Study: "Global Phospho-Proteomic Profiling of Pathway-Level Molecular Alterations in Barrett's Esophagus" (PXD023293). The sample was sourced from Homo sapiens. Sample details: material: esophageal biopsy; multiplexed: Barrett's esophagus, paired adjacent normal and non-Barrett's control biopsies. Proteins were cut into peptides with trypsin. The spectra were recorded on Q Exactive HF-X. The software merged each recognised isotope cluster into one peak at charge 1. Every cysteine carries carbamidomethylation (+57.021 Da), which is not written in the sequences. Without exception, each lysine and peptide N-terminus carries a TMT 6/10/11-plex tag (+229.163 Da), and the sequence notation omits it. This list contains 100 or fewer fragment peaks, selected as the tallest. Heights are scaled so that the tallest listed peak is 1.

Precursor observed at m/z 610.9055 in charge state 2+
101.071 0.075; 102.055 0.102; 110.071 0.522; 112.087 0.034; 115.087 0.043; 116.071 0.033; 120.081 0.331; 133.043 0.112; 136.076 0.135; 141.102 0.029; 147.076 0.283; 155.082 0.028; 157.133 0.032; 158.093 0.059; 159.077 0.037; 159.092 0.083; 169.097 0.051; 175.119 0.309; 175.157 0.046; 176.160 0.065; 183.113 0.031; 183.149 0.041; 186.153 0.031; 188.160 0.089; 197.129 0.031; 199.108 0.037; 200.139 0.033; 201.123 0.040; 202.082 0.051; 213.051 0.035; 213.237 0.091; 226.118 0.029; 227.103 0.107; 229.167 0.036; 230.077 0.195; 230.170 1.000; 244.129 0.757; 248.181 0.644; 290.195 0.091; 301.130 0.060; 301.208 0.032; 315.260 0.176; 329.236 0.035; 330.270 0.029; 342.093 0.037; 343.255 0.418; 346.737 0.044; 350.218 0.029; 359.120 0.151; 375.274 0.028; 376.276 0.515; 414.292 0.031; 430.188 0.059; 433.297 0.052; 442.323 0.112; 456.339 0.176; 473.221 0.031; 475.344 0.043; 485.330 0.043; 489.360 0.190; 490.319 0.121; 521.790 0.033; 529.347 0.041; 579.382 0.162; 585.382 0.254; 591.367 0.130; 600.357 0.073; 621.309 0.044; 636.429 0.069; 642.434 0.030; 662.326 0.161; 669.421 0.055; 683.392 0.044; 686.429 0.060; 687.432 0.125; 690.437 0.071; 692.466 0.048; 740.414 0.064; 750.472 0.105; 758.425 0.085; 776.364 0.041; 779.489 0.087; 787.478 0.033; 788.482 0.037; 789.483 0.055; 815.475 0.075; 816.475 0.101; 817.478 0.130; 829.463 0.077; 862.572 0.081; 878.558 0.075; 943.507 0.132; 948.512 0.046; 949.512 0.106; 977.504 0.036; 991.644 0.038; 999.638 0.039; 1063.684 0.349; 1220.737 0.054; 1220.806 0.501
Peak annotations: y1 at 175.119, y5 at 529.347, y6 at 642.434, y7 at 779.489, y8 at 878.558, b1 at 343.255, b2 at 442.323, b3 at 579.382, b4 at 692.466, b4++ at 346.737, b6 at 862.572, y1-NH3 at 158.093, a1 at 315.260, parent at 1220.806, H immonium at 110.071, R-NH3 immonium at 112.087, intact tag at 230.170
Rank 1: LVHIIGALR [very strong]
Formula: C54[13C]4H102N15[15N]O12 | Calculated mass: 1219.7968 Da | Residues the ladder does not order: I5-G6, A7-L8